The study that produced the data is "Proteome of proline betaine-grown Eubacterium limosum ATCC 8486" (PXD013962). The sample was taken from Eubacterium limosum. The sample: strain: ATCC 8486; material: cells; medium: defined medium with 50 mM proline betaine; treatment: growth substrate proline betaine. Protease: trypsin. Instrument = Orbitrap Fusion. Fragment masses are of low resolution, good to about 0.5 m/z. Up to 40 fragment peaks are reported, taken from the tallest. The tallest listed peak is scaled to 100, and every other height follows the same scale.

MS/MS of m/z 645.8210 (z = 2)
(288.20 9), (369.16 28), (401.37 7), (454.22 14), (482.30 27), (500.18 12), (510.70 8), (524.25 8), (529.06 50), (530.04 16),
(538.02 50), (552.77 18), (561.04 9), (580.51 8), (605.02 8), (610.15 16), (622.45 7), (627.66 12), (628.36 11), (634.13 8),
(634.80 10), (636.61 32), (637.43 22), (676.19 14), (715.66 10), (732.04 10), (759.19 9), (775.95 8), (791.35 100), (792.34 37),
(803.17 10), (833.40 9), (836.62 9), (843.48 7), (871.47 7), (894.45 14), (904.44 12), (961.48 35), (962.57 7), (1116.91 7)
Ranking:
- ESLGIDDC(cam)LLR: very high
Modified residues: carbamidomethylation on C8
Formula: C53H91N15O20S
Calculated monoisotopic mass: 1289.6286 Da
Matched intensity: 54%
Matched peaks: 288.20 -> y2, 369.16 -> b4-18, 401.37 -> y3, 482.30 -> b5-18, 500.18 -> b5, 538.02 -> y9^2, 636.61 -> precursor-18^2, 676.19 -> y5, 791.35 -> y6, 792.34 -> y6+i, 904.44 -> y7, 961.48 -> y8, 962.57 -> y8+i